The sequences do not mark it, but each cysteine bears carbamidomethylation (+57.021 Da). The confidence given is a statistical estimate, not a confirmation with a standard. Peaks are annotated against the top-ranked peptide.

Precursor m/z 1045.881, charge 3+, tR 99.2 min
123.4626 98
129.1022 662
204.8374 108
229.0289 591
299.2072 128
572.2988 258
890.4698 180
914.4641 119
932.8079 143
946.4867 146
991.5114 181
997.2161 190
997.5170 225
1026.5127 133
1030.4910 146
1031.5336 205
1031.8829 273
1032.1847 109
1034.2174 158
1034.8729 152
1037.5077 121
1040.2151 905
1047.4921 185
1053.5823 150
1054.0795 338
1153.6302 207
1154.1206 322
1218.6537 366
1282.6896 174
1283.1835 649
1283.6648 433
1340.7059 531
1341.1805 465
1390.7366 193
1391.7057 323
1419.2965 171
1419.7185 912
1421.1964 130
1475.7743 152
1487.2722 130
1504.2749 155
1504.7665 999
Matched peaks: precursor-17^3+ at 1040.2151 | b(13)-17 at 1340.7059 | y(19)^2+ isotope at 1054.0795 | b(6) at 572.2988 | y(21)^2+ at 1153.6302 | y(9)-18 at 1031.5336 | y(23)^2+ at 1282.6896 | y(28)^2+ at 1504.2749 | y(27)^2+ at 1475.7743 | y(19)^2+ at 1053.5823 | b(10) at 1030.4910 | y(17)^2+ at 946.4867 | b(3) at 299.2072
Candidate: KGLGTDEESILTLLTSRSNAQRQEISAAF, strong, 90%
Mods: none
Protein match: Annexin A5 (ANXA5, P08758)
Protein positions: 29-57
Taxon: Homo sapiens
Measured neutral mass: 3134.621 Da
Residues the ladder does not order: G4-D6, S9-I10, L11-T12, L13-F29

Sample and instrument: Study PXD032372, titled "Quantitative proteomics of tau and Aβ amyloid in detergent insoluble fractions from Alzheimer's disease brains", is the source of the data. Material from Homo sapiens was analysed. Recorded for this sample: material: frontal cortex; clinical group: Alzheimer's disease. Cleaved with Lys-N. The measurements used Orbitrap Eclipse as the mass spectrometer and HCD for fragmentation.